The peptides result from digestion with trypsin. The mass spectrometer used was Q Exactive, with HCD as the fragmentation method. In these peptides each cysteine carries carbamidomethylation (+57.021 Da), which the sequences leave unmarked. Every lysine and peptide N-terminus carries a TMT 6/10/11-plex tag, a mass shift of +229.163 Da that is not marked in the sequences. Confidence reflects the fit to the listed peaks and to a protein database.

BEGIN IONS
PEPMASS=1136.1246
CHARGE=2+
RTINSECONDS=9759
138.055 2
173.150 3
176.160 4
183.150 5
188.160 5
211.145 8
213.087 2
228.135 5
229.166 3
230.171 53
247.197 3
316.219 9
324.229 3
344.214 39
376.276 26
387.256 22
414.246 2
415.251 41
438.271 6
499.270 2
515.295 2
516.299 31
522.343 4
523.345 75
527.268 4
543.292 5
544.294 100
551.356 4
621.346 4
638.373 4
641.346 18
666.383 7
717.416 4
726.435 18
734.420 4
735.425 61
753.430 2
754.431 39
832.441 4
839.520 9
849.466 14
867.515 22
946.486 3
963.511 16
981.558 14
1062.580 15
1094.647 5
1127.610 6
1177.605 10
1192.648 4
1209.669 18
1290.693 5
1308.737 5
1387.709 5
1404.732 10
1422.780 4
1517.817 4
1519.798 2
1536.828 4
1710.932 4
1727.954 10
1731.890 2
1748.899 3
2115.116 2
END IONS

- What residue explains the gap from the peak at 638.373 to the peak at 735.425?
  With a residue mass of 97.053, proline (P) matches the gap of 97.052.

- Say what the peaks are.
  y1 at 376.276, y2 at 523.345, y3 at 638.373, y4 at 735.425, y5 at 849.466, y6 at 963.511, y7 at 1062.580, y8 at 1177.605, y9 at 1290.693, y10 at 1404.732, y11 at 1517.817, y13 at 1727.954, b1 at 344.214, b2 at 415.251, b3 at 544.294, b4 at 641.346, b5 at 754.431, b6 at 867.515, b7 at 981.558, b8 at 1094.647, b9 at 1209.669, b10 at 1308.737, b11 at 1422.780, b12 at 1536.828, b14 at 1748.899, y3-NH3 at 621.346, y4-H2O at 717.416, y5-NH3 at 832.441, y6-NH3 at 946.486, y10-NH3 at 1387.709, y13-NH3 at 1710.932, b3-NH3 at 527.268, b9-NH3 at 1192.648, b12-NH3 at 1519.798, b14-NH3 at 1731.890, a1 at 316.219, a2 at 387.256, a3 at 516.299, a5 at 726.435, a6 at 839.520, precursor-NH3++ at 1127.610, internal PL-CO at 183.150, internal PL at 211.145, internal PD at 213.087, internal IN at 228.135, internal PLI at 324.229, internal PLIN at 438.271, internal PLINL at 551.356, internal PLINLD at 666.383, cleaved tag at 230.171

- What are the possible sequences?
  #1 NAEPLINLDVNNPDFK (near certain, 99%)

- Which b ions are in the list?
  b1, b2, b3, b4, b5, b6, b7, b8, b9, b10, b11, b12 and b14.